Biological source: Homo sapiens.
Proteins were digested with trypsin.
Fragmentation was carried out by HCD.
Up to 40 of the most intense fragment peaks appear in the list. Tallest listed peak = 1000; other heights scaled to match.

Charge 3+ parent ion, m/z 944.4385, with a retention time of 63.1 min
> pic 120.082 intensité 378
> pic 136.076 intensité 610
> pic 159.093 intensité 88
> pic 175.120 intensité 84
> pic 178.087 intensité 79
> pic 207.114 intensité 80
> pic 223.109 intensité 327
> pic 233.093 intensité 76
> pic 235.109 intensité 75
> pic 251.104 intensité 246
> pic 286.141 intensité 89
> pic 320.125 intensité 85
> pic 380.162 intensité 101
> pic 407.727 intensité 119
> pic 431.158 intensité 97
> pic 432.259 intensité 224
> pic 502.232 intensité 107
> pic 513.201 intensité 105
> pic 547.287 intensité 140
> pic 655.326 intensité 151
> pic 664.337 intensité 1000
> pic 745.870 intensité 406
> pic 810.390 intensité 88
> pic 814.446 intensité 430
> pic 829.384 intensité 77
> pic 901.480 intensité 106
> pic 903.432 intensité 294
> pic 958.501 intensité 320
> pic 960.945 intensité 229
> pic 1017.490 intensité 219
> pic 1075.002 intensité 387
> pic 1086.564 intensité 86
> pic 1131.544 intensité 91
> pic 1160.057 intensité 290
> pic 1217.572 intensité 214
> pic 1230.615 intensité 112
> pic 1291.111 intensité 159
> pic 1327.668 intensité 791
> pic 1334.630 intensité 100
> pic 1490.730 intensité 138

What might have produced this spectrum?
* YSFDGLDLDWEYPGSQGSPAVDKER, probability 0.99

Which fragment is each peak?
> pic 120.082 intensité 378 [Imm-F]
> pic 136.076 intensité 610 [Imm-Y]
> pic 159.093 intensité 88 [Imm-W]
> pic 175.120 intensité 84 [y1]
> pic 178.087 intensité 79 [n/a]
> pic 207.114 intensité 80 [int. SF-28]
> pic 223.109 intensité 327 [a2]
> pic 233.093 intensité 76 [b2-18]
> pic 235.109 intensité 75 [int. SF]
> pic 251.104 intensité 246 [b2]
> pic 286.141 intensité 89 [int. DGL]
> pic 320.125 intensité 85 [int. FDG]
> pic 380.162 intensité 101 [b3-18]
> pic 407.727 intensité 119 [y7^2]
> pic 431.158 intensité 97 [int. DWE]
> pic 432.259 intensité 224 [y3]
> pic 502.232 intensité 107 [n/a]
> pic 513.201 intensité 105 [b4]
> pic 547.287 intensité 140 [y4]
> pic 655.326 intensité 151 [y13-18^2]
> pic 664.337 intensité 1000 [y13^2]
> pic 745.870 intensité 406 [y14^2]
> pic 810.390 intensité 88 [y15^2]
> pic 814.446 intensité 430 [y7]
> pic 829.384 intensité 77 [n/a]
> pic 901.480 intensité 106 [y8]
> pic 903.432 intensité 294 [y16^2]
> pic 958.501 intensité 320 [y9]
> pic 960.945 intensité 229 [y17^2]
> pic 1017.490 intensité 219 [y18^2]
> pic 1075.002 intensité 387 [y19^2]
> pic 1086.564 intensité 86 [y10]
> pic 1131.544 intensité 91 [y20^2]
> pic 1160.057 intensité 290 [y21^2]
> pic 1217.572 intensité 214 [y22^2]
> pic 1230.615 intensité 112 [y12]
> pic 1291.111 intensité 159 [y23^2]
> pic 1327.668 intensité 791 [y13]
> pic 1334.630 intensité 100 [y24^2]
> pic 1490.730 intensité 138 [y14]

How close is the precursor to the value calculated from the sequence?
By calculation the m/z is 944.4313, which means an error of +7.6 ppm.